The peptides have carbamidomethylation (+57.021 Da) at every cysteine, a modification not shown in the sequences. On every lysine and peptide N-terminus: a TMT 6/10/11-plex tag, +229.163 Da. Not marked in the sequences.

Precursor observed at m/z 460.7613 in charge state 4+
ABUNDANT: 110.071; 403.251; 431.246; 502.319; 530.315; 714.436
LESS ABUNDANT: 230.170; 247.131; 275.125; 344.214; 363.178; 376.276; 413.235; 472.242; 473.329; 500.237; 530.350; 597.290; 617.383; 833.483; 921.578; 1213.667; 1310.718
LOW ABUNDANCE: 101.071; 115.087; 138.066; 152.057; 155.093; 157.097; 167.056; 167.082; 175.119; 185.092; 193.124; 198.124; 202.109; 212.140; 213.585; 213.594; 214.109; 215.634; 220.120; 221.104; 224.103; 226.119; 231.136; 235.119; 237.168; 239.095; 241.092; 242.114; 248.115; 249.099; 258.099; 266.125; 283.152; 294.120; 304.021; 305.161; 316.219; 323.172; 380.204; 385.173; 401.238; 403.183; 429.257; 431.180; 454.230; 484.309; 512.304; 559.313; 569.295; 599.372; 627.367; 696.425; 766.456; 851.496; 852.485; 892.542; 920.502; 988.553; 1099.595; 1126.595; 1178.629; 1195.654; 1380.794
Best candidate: GGSVPPQHHPSGPK
Estimated probability: 0.99
Other contenders: n/a
Explained intensity: 85%
Bonds covered: 11 of 13
Matched peaks: Imm-Q at 101.071 | Imm-H at 110.071 | internal PS-CO at 157.097 | internal PS-H2O at 167.082 | internal PS at 185.092 | internal PQ-CO at 198.124 | internal PSG-H2O at 224.103 | internal PQ at 226.119 | intact tag at 230.170 | internal HP at 235.119 | y2++ at 237.168 | internal PSG at 242.114 | internal HH-CO at 247.131 | internal QH at 266.125 | internal HH at 275.125 | a2+ at 316.219 | internal PPQ at 323.172 | b2+ at 344.214 | internal PQH at 363.178 | y1+ at 376.276 | internal QHH at 403.183 | a3+ at 403.251 | b3-H2O+ at 413.235 | b3+ at 431.246 | y2+ at 473.329 | internal PQHH at 500.237 | a4+ at 502.319 | b4-H2O+ at 512.304 | b4+ at 530.315 | y3+ at 530.350 | internal PPQHH at 597.290 | y4-H2O+ at 599.372 | y4+ at 617.383 | b5+ at 627.367 | y5-H2O+ at 696.425 | y5+ at 714.436 | y6-H2O+ at 833.483 | y6+ at 851.496 | b7+ at 852.485 | y7+ at 988.553 | y8-NH3+ at 1099.595 | b9+ at 1126.595 | y9-H2O+ at 1195.654 | y9+ at 1213.667 | y10+ at 1310.718

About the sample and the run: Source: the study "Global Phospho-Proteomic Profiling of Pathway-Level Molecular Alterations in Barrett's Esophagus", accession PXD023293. Derived from Homo sapiens. Experimental condition: material: esophageal biopsy; multiplexed: Barrett's esophagus, paired adjacent normal and non-Barrett's control biopsies. Digested with trypsin. The experiment used Q Exactive HF-X as its mass spectrometer. These are deconvoluted peaks, so an ion of higher charge, the precursor included, can appear at its 1+ m/z.